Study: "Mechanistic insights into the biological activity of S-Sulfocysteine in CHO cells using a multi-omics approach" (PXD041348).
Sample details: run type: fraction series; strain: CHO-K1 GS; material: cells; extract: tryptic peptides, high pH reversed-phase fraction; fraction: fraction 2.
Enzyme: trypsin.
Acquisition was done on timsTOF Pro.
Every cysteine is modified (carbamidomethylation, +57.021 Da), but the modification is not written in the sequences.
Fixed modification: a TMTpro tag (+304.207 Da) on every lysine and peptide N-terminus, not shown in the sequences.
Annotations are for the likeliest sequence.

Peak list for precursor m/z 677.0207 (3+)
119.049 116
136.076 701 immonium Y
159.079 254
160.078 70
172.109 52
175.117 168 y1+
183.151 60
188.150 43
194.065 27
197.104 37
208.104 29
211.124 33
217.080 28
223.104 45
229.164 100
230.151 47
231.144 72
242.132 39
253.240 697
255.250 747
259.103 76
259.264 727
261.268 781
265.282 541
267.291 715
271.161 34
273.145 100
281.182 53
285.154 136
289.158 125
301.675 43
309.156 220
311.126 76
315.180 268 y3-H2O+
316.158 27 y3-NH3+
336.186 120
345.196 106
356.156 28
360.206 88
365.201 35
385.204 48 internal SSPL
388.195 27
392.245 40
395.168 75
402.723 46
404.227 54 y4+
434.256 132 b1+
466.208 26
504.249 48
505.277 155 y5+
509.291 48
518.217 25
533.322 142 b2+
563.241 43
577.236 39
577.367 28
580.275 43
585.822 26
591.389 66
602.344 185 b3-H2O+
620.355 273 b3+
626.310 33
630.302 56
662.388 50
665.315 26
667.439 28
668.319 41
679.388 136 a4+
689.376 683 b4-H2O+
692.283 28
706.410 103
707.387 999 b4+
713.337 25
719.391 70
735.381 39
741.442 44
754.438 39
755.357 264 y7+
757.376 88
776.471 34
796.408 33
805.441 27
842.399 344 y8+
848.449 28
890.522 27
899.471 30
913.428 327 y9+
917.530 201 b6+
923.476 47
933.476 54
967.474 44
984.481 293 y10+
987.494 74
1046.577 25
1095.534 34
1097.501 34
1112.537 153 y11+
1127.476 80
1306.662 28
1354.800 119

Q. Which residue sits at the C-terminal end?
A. Arginine [R].

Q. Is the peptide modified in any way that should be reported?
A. No, nothing to report.

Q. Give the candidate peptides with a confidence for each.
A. EVSSPLQAASSYTATGR - firm

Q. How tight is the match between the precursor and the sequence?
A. We calculate m/z 677.0222, so the error is -2.2 ppm.

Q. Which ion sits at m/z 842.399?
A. Peak at m/z 842.399, assigned y8+: the last 8 residues (SSYTATGR), charge 1+.

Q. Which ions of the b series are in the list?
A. b1, b2, b3, b4 and b6.

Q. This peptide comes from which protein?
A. Neurolysin, mitochondrial (Nln, G3H4M6), residues 29 to 45; number of other genes with the same peptide: 1.